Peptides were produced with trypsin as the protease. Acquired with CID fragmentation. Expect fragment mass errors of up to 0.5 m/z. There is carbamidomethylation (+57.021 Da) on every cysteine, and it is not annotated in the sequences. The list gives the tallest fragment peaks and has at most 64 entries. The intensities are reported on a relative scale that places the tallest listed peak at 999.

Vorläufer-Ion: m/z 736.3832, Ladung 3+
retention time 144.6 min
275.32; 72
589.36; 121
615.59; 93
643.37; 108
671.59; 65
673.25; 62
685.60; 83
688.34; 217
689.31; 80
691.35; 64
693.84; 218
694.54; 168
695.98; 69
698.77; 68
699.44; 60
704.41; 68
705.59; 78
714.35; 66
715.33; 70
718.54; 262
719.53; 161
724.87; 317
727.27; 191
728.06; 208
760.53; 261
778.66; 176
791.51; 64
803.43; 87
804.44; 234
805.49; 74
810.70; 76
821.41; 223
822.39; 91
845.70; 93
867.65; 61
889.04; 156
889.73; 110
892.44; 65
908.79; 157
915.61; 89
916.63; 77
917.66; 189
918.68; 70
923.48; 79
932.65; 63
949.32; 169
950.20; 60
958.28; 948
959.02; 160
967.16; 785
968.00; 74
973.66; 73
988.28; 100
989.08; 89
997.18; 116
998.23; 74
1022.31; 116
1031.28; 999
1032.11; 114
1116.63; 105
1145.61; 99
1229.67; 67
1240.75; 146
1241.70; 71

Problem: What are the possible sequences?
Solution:
* TLEDNTFPQVFNIVNTVKQ (very strong, 99%)

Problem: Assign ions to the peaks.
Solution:
275.32 → y2
589.36 → y5
688.34 → y6
689.31 → y6 isotope
693.84 → y12++
760.53 → b13++
803.43 → b7-H2O
804.44 → b7-NH3
805.49 → b7-NH3 isotope
821.41 → b7
822.39 → b7 isotope
915.61 → y8
917.66 → b16++
923.48 → y16-H2O++
932.65 → y16++
958.28 → b17-H2O++
967.16 → b17++
997.18 → y17++
1022.31 → b18-H2O++
1031.28 → b18++
1145.61 → b10

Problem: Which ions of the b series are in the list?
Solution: b7, b10, b13, b16, b17 and b18.

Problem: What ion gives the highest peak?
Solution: m/z 1031.28 represents b18++, namely the first 18 residues (TLEDNTFPQVFNIVNTVK), charge 2+.

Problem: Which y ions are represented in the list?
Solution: y2, y5, y6, y8, y12, y16 and y17.